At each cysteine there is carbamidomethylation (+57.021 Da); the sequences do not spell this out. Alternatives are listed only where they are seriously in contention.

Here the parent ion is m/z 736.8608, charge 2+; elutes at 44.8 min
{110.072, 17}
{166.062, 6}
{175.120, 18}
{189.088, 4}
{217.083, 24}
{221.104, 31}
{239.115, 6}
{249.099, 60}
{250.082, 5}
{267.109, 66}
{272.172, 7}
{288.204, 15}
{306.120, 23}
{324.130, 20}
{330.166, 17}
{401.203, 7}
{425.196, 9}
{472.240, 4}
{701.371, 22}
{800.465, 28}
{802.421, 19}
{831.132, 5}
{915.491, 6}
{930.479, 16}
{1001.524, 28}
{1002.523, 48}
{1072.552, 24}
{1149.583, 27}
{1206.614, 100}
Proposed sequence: EHGFSDAQIAEIR
Probability: 0.25
Lower-ranked matches: EHGFSDAQLAELR 0.25; EHGFSDAQIAELR 0.25; EHGFSDAQLAEIR 0.25
Matched peaks, taking the likeliest candidate: 175.120 = y1, 288.204 = y2, 800.465 = y7, 915.491 = y8, 1002.523 = y9, 1149.583 = y10, 1206.614 = y11, 267.109 = b2, 324.130 = b3, 249.099 = b2-H2O, 306.120 = b3-H2O, 239.115 = a2, 110.072 = imm. H

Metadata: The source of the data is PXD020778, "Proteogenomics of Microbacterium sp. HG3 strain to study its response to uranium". Organism: Microbacterium sp. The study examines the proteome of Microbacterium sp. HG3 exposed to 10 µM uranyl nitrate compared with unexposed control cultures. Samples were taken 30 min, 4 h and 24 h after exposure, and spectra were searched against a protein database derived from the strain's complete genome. Sample details: strain: HG3. Proteins were proteolysed with trypsin. Tandem mass spectra were obtained on Q Exactive HF.